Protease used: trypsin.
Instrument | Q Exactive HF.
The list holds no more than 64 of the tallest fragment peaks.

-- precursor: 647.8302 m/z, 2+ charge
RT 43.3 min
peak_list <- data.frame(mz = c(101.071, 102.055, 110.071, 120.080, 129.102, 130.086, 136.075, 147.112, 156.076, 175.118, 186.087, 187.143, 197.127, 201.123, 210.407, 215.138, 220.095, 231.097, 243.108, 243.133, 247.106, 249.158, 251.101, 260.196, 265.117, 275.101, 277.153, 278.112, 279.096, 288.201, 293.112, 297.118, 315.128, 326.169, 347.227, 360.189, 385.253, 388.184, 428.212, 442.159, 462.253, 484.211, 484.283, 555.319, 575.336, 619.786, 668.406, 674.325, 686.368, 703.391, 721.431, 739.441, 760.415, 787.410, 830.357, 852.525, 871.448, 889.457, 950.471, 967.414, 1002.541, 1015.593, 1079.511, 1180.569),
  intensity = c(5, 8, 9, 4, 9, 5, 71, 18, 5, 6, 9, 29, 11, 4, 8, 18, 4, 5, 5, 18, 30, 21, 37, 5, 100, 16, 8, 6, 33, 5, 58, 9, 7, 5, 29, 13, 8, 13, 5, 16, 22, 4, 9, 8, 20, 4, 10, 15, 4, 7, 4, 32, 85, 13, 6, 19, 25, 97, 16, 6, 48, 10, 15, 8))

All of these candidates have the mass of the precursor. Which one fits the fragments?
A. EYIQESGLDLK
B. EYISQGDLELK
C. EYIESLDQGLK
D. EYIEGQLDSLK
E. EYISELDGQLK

Final answer: D, EYIEGQLDSLK. In terms of matched b and y ions, the counts are 5 for A, 5 for B, 6 for C, 10 for D and 5 for E.

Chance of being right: 0.99
Peak assignments:
y1	147.112
y2	260.196
y3	347.227
y4	462.253
y5	575.336
y6	703.391
y7	760.415
y8	889.457
y9	1002.541
b2	293.112
y1-H2O	129.102
y1-NH3	130.086
y6-NH3	686.368
y8-H2O	871.448
b2-H2O	275.101
b3-H2O	388.184
a1	102.055
a2	265.117
internal GQ	186.087
internal SL	201.123
internal IE-CO	215.138
internal IE	243.133
internal YI-CO	249.158
internal YI	277.153
internal EGQ-H2O	297.118
internal EGQ	315.128
internal IEGQ	428.212
imm Q	101.071
imm Y	136.075
Likely interfering peptide: DYYLALAHTVK [z=2] - b2 279.096, b3 442.159, y4 484.283, y5 555.319, y6 668.406, y7 739.441, y8 852.525, y9 1015.593